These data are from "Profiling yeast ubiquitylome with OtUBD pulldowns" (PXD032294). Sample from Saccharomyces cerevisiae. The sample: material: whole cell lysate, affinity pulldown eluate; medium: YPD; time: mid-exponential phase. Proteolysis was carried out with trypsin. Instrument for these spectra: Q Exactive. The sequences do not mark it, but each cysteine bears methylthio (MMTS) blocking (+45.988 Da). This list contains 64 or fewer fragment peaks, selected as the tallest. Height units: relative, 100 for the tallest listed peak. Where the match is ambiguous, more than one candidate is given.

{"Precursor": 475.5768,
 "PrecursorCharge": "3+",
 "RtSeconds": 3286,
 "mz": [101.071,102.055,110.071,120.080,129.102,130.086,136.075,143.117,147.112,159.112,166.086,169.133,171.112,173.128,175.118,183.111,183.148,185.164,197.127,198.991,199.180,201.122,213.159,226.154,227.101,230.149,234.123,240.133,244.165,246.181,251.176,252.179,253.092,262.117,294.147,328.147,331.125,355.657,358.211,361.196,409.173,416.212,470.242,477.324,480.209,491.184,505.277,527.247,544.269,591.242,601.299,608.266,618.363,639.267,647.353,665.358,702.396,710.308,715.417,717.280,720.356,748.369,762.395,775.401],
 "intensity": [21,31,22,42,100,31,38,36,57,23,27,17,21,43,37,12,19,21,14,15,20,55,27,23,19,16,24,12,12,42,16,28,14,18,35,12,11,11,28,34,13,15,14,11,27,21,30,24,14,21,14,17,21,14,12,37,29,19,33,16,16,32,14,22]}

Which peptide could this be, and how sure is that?
KHDEEAPLMQVK [99%]

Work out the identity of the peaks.
101.07 is Imm-Q, 102.06 is Imm-E, 110.07 is Imm-H, 129.10 is y1-H2O, 130.09 is y1-NH3, 147.11 is y1, 246.18 is y2, 355.66 is b6^2, 358.21 is y6^2, 505.28 is y4, 618.36 is y5, 639.27 is b5, 710.31 is b6, 715.42 is y6